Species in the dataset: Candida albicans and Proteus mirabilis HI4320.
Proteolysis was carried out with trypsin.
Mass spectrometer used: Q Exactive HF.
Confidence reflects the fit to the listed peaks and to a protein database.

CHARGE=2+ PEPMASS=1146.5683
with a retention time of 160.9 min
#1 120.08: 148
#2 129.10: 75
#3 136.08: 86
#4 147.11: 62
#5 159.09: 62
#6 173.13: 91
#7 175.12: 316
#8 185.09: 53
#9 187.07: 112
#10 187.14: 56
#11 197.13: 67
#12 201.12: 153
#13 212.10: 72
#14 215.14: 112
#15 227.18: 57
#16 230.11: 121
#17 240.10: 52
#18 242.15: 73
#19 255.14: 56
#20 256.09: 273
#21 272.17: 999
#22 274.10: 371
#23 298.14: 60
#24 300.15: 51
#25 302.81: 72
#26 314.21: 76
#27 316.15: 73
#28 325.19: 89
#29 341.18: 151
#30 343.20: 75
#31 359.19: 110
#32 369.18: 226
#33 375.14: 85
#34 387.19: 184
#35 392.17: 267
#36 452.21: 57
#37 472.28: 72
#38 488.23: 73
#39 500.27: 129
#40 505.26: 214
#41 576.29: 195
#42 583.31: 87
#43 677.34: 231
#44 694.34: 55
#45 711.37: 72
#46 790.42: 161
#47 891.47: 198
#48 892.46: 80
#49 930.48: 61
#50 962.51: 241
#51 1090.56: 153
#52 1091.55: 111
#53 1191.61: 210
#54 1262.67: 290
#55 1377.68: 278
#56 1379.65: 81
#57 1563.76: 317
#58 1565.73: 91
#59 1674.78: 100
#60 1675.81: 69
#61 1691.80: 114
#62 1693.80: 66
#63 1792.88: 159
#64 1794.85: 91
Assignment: ADSLLTQWDATQATLTALGC(+57.02)R
Confidence: 99%
Elemental formula: C97H158N28O34S
Intensity explained: 72%
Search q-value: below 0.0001
Protein match: Cytidine deaminase (cdd, B4ESY3)
Taxon: Proteus mirabilis
Order not fixed by the main ion series: A1-D2, G19-C20
Interpreted peaks: 159.09 immonium W | 173.13 int(SL-CO) | 175.12 y1 | 187.07 b2 | 187.14 int(LT-CO) | 197.13 int(LT-H2O) | 201.12 int(SL) | 212.10 int(TQ-H2O) | 215.14 int(LT) | 227.18 int(LL) | 230.11 int(TQ) | 242.15 int(ALG) | 256.09 b3-H2O | 274.10 b3 | 298.14 int(DSL-H2O) | 314.21 int(SLL) | 316.15 int(DSL) | 325.19 int(LTQ-H2O) | 343.20 int(LTQ) | 359.19 a4 | 369.18 b4-H2O | 375.14 y3-NH3 | 387.19 b4 | 392.17 y3 | 472.28 a5 | 488.23 y4-NH3 | 500.27 b5 | 505.26 y4 | 576.29 y5 | 583.31 b6-H2O | 677.34 y6 | 711.37 b7-H2O | 790.42 y7 | 891.47 y8 | 962.51 y9 | 1090.56 y10 | 1191.61 y11 | 1262.67 y12 | 1377.68 y13 | 1563.76 y14 | 1674.78 y15-NH3 | 1691.80 y15 | 1792.88 y16